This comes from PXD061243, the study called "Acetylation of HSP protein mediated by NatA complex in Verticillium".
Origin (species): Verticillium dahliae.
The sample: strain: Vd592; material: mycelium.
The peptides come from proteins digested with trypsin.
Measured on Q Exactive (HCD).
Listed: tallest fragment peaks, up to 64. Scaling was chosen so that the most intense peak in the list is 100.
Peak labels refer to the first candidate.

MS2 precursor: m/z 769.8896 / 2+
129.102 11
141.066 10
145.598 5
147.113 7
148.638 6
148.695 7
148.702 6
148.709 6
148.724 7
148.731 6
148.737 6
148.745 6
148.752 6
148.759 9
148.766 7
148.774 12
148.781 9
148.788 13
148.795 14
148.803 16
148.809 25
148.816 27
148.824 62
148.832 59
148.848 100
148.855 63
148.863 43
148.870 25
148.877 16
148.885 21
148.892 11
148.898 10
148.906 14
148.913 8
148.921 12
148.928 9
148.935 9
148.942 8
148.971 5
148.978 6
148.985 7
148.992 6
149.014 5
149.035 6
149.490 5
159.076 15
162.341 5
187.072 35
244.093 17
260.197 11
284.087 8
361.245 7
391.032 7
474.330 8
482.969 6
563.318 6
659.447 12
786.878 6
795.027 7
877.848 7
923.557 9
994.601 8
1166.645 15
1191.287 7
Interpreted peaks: y1+ +K at 147.113, y2+ +L at 260.197, y3+ +T at 361.245, y4+ +L at 474.330, y6+ +GK at 659.447, y8+ +TY at 923.557, y9+ +A at 994.601, y11+ +GD at 1166.645, b2+ +GE at 187.072, b3+ +G at 244.093, y1-H2O+ at 129.102, a2+ at 159.076
Best match: GEGEGDATYGKLTLK (firm, 99%)
Chemical formula: C66H107N17O25
Precursor error: +1.5 ppm
Intensity explained: 17%
Backbone bonds with an ion: 10 of 14
Organism: Aequorea victoria
Precursor neutral mass: 1537.765 Da